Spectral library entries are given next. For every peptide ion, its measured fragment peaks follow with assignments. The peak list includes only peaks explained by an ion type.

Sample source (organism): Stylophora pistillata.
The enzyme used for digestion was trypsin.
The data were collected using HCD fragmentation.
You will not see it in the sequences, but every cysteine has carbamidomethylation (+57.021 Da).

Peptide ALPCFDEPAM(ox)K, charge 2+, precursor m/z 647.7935
120.081 <9> immonium F
129.102 <14> y1-H2O
130.086 <3> y1-NH3
147.112 <11> y1
157.133 <29> a2
185.128 <10> b2
230.149 <2> y2-CH4SO
294.147 <4> y2
365.187 <2> y3
398.238 <9> y4-CH4SO
405.159 <3> internal PCF
462.238 <26> y4
520.184 <9> internal PCFD
523.734 <43> y9-CH4SO^2
555.732 <100> y9^2
573.268 <4> y5-H2O
642.306 <8> y6-CH4SO
706.304 <7> y6
789.379 <13> y7-CH4SO
853.376 <30> y7
949.409 <12> y8-CH4SO
1013.408 <21> y8
1046.464 <14> y9-CH4SO
1110.460 <20> y9
Estimated confidence: confident

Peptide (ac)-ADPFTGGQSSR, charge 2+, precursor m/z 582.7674
120.081 <43> immonium F
158.092 <4> y1-NH3
175.119 <46> y1
185.091 <7> internal DP-CO
213.087 <9> internal DP
245.128 <34> y2-NH3
326.134 <22> b3
346.175 <12> internal PFT
349.182 <8> y3
411.203 <8> y8-H2O^2
459.725 <39> y9-H2O^2
468.730 <36> y9^2
534.267 <14> y5
591.285 <71> y6
692.332 <100> y7
821.392 <9> y8-H2O
839.400 <45> y8
936.461 <40> y9
Estimated confidence: confident

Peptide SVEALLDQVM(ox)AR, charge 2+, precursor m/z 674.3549
159.113 <82> a2
175.120 <40> y1
187.108 <61> b2
316.150 <40> b3
387.187 <42> b4
620.326 <28> y5
671.351 <30> y6-CH4SO
735.343 <62> y6
784.435 <47> y7-CH4SO
848.431 <67> y7
856.446 <29> b8
961.509 <100> y8
Estimated confidence: confident

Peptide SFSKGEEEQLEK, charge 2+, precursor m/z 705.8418
120.081 <7> immonium F
129.102 <90> y1-H2O
130.086 <16> y1-NH3
147.113 <24> y1
198.124 <10> internal SK-H2O
207.113 <60> a2
216.134 <44> internal SK
235.107 <27> b2
258.144 <18> y2-H2O
276.155 <15> y2
322.139 <8> b3
389.239 <13> y3
432.225 <4> b4-H2O
489.246 <4> b5-H2O
517.299 <7> y4
545.274 <22> y9^2
579.786 <5> y10-H2O^2
588.790 <44> y10^2
636.298 <4> b6
646.342 <9> y5
662.323 <7> y11^2
696.832 <15> prec-H2O^2
765.341 <4> b7
775.381 <11> y6
894.377 <6> b8
904.427 <9> y7
943.429 <7> y8-H2O
961.446 <100> y8
1022.441 <12> b9
1089.543 <19> y9
1135.523 <9> b10
1158.565 <4> y10-H2O
1176.576 <34> y10
1264.566 <8> b11
Estimated confidence: confident

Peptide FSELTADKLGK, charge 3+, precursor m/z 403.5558
120.081 <100> immonium F
129.102 <11> y1-H2O
130.086 <4> y1-NH3
147.113 <6> y1
189.087 <8> internal SE-CO
197.128 <4> internal LT-H2O
204.134 <3> y2
207.112 <9> a2
215.138 <9> internal LT
217.081 <15> internal SE
235.108 <1> b2
244.130 <1> internal DK
317.218 <4> y3
346.138 <1> b3-H2O
366.714 <1> y7^2
416.212 <1> internal TADK
423.258 <5> y8^2
428.249 <1> internal ADKL
445.313 <3> y4
478.772 <4> y9-H2O^2
531.296 <4> y10^2
560.344 <5> y5
631.378 <11> y6
732.423 <16> y7
845.505 <8> y8
Estimated confidence: confident